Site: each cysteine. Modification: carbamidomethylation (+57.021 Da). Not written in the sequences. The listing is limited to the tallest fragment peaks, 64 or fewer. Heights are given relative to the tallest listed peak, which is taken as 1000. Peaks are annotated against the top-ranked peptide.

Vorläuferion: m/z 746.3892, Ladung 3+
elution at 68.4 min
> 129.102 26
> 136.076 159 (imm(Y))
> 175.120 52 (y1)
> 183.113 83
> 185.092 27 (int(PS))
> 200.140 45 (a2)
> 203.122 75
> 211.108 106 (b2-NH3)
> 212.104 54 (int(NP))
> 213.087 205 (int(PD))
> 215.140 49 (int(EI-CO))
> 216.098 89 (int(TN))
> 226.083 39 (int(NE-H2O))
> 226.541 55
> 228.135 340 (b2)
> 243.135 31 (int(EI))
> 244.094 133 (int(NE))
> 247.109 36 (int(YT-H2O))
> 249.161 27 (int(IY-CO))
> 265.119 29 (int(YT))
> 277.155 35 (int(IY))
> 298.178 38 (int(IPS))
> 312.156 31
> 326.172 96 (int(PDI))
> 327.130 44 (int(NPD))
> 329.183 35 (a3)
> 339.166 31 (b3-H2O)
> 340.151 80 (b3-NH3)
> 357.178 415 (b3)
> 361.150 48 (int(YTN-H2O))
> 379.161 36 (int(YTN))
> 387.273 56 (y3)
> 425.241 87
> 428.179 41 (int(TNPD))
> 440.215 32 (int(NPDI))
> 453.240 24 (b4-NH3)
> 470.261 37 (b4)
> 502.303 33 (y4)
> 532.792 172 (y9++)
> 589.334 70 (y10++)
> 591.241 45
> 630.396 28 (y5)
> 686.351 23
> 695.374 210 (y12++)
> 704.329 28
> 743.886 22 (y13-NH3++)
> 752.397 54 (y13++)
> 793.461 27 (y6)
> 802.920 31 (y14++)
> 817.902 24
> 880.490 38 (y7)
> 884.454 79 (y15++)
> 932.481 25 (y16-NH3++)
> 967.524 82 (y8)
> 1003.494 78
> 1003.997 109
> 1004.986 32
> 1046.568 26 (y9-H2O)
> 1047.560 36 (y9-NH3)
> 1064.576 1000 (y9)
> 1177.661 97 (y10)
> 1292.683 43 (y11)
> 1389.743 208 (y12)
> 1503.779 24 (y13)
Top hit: LNEIYTNPDIPSSYKDVIR 99%
Monoisotopic mass: 2236.1376 Da
Bond coverage: 16 of 18
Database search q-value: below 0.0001
Protein's organism: Fervidobacterium pennivorans

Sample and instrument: The sample analysed here came from Fervidobacterium pennivorans DSM 9078. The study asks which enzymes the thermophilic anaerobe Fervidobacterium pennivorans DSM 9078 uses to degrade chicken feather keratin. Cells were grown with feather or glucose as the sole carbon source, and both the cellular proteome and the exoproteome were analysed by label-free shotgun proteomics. The sample: strain: DSM 9078; genome: CP003260. Digestion enzyme: trypsin. Tandem mass spectra were obtained on Orbitrap Exploris 480.